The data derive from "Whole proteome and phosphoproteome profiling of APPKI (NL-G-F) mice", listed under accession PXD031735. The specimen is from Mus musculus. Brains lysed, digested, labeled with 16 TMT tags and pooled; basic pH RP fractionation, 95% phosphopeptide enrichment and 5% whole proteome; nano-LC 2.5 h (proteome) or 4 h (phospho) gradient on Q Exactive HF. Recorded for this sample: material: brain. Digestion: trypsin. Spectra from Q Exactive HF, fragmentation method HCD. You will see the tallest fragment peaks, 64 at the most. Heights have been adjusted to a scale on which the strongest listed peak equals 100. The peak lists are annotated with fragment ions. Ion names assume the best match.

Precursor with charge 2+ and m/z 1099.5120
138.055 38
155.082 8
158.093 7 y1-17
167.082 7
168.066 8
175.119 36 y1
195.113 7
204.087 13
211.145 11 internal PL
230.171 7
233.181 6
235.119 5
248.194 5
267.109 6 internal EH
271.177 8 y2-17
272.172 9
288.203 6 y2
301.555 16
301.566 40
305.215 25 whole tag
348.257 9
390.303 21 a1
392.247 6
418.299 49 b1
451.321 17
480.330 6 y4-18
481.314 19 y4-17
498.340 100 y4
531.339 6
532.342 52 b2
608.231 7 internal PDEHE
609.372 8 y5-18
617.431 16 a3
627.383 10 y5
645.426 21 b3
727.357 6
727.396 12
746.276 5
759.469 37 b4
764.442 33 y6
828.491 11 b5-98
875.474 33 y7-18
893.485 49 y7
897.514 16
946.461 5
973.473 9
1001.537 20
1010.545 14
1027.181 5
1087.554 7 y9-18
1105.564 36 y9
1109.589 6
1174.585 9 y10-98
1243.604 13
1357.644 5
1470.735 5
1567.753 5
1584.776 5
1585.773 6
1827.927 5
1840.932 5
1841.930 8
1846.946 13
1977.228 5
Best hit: [TMTpro]-LNINS[Phospho]S[Phospho]PDEHEPLLR - 99%
Elemental formula: C82[13C]7H147N23[15N]2O35P2
Calculated mass: 2197.0142 Da
Intensity explained: 62%
From protein: Bone morphogenetic protein receptor type-2 (Bmpr2, O35607)
Position in protein: 858-872
Precursor neutral mass: 2197.009 Da